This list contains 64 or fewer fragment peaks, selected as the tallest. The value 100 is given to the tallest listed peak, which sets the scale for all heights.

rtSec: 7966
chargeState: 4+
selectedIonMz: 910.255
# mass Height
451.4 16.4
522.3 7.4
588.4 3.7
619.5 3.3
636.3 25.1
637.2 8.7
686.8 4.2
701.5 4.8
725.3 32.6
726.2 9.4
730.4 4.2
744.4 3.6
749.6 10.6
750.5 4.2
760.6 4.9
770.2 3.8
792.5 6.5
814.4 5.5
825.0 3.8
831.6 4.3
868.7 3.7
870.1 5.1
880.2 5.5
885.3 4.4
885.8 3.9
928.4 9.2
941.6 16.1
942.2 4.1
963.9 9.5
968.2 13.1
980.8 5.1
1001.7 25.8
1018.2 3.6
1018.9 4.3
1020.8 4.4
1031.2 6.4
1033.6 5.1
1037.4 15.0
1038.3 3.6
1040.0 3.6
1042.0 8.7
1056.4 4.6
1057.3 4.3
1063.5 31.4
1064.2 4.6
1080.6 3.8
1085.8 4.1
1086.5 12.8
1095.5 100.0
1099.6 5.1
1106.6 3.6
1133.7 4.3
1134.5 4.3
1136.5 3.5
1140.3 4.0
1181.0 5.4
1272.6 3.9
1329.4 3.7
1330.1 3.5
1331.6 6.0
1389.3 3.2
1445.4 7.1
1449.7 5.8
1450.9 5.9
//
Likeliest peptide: ELASQPDVDGFLVGGASLK[TMTpro]PEFVDIINAK[TMTpro]
Certainty: fairly high, 90%
Could also be: none
Modifications: a TMTpro tag on K19 and a TMTpro tag on K29; Formula: C153[13C]14H267N35[15N]4O50; Calculated monoisotopic mass: 3636.9900 Da; Intensity explained: 50%; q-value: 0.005; Protein match: Triosephosphate isomerase (Tpi1, P17751); Position in protein: 220-248; Protein's organism: Mus musculus; Observed mass: 3636.991 Da
Fragment matches:
  1095.5 b19++
  725.3 y10++
  636.3 y3+
  451.4 y1+
  941.6 y11++
  1037.4 y24+++
  1086.5 b19-NH3++ or b19-H2O++
  749.6 y4+
  637.2 y3+ isotope
  1042.0 y13++
  522.3 y2+
  1445.4 b25++
  1450.9 y10+ isotope
  1449.7 y10+
  750.5 y4+ isotope
  1272.6 b12+

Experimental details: Sample species: Mus musculus. Proteomics part of a multi-omics study of retinal aging across nine genetically diverse mouse strains (C57BL/6J, 129S1/SvImJ, NZO/HlLtJ, WSB/EiJ, CAST/EiJ, PWK/PhJ, NOD/ShiLtJ, A/J, BALB/cJ) at 4, 12 and 18+ months in both sexes. Retinal samples were randomized into TMTpro 16-plex multiplexes with a pooled carrier channel, so each run mixes strains and ages. Conditions of this sample: material: retina; mixed conditions: nine mouse strains at 4, 12 and 18 months, both sexes, plus pooled carrier channel. Protease used: trypsin. Instrument: Orbitrap Eclipse (fragmentation by CID). Fragment tolerance: 0.5 m/z.